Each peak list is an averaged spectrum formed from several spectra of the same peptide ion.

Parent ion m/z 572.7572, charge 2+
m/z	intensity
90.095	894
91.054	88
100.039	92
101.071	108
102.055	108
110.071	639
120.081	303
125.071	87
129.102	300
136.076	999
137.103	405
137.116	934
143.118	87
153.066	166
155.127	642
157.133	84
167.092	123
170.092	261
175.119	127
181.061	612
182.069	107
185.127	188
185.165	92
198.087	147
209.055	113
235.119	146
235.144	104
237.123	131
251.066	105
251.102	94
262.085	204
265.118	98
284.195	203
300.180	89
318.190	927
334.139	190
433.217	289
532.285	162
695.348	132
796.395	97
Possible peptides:
1. NM(ox)STYVDYK(+8) | 99%
Theoretical neutral mass: 1143.4998 Da
Explained intensity: 43%
Backbone bonds with an ion: 7 of 8
Residues whose order the peaks leave open: N1-M2
Assignments:
y1	155.13
y2	318.19
y3	433.22
y4	532.29
y5	695.35
y6	796.40
b2	262.09
y1-H2O	137.12
y2-H2O	300.18
b2-CH4SO	198.09
Y immonium	136.08

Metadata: The specimen is from Escherichia coli. These are HCD spectra.